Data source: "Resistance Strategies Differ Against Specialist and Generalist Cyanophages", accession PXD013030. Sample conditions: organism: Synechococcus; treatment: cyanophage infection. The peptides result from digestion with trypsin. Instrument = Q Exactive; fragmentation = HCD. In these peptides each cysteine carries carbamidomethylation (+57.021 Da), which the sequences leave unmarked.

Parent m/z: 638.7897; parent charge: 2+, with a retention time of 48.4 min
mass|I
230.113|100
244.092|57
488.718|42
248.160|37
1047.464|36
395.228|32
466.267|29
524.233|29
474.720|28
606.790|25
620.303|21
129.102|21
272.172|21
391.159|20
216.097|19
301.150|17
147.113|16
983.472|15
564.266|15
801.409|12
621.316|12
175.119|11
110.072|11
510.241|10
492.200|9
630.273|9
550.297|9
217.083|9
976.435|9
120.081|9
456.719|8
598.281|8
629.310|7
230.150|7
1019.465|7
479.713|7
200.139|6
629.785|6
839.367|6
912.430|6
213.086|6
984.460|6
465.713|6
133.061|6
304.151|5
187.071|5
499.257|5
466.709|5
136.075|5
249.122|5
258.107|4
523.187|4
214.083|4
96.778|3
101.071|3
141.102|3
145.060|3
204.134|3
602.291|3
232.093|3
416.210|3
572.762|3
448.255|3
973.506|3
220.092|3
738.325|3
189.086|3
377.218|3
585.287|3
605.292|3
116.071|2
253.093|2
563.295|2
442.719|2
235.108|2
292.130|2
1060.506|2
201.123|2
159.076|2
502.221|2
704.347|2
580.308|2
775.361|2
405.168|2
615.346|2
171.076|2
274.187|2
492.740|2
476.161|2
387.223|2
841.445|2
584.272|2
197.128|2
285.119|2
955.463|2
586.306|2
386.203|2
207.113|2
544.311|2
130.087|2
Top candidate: RAAEYM[Oxidation]THAPN
How sure: probable
Runners-up: none found
Mods: oxidation on M6
Elemental formula: C53H81N17O18S
Monoisotopic mass: 1275.5666 Da
Share of listed intensity explained: 37%
Bonds covered: 5 of 10
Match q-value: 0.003
Observed mass: 1275.565 Da
Identified fragments:
110.072: immonium H
133.061: y1
136.075: immonium Y
213.086: y2-NH3
230.113: y2
301.150: y3
479.713: b8-H2O²⁺
488.718: b8²⁺
524.233: b9²⁺
572.762: b10²⁺
606.790: precursor-CH4SO²⁺
629.785: precursor-H2O²⁺
630.273: precursor-NH3²⁺
738.325: b6
839.367: b7
912.430: b8-CH4SO
976.435: b8
983.472: b9-CH4SO
1019.465: a9
1047.464: b9